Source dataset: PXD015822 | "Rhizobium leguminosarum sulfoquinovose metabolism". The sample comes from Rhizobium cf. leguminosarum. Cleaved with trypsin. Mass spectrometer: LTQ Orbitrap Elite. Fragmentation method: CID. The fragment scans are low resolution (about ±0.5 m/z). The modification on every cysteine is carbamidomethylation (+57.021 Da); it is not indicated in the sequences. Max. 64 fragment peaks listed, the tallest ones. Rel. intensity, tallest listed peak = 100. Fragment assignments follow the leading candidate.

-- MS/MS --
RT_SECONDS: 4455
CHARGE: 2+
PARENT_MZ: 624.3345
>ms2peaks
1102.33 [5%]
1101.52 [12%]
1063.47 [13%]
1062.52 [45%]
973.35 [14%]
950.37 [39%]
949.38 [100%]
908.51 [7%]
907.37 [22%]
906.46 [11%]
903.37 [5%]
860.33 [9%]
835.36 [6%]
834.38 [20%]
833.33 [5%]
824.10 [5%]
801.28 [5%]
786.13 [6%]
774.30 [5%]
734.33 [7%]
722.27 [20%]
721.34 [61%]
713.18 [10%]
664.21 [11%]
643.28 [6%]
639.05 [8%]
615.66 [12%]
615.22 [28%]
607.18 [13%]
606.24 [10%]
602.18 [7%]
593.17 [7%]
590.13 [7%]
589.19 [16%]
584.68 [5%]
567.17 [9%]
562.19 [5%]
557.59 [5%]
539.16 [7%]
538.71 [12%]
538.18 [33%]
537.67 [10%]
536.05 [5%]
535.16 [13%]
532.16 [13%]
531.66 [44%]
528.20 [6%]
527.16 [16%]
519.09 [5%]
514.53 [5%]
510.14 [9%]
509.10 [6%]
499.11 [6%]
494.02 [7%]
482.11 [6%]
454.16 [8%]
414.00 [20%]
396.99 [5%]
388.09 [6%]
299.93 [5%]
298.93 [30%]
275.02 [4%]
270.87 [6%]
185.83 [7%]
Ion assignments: 275.02 is y2 +QK | 388.09 is y3 +I | 535.16 is y4 +F | 664.21 is y5 +E | 721.34 is y6 +G | 834.38 is y7 +L | 949.38 is y8 +D | 1062.52 is y9 +I | 531.66 is y9²⁺ | 298.93 is b3 +NAI | 414.00 is b4 +D | 527.16 is b5 +L | 713.18 is b7 +GE | 860.33 is b8 +F | 973.35 is b9 +I | 1101.52 is b10 +Q | 396.99 is b4-NH3 | 509.10 is b5-H2O | 510.14 is b5-NH3 | 567.17 is b6-NH3 or y10²⁺ | 615.22 is p-H2O²⁺ | 528.20 is b5 13C | 536.05 is y4 13C | 722.27 is y6 13C | 835.36 is y7 13C | 950.37 is y8 13C | 1063.47 is y9 13C | 1102.33 is b10 13C
Putative peptide: NAIDLGEFIQK, probability 0.99
Molecular formula: C56H90N14O18
Monoisotopic mass: 1246.6558 Da
Precursor error: -1.0 ppm
Intensity explained: 65%
Backbone bonds with an ion: 9 of 10
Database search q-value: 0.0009
Measured neutral mass: 1246.654 Da
Order not fixed by the main ion series: N1-A2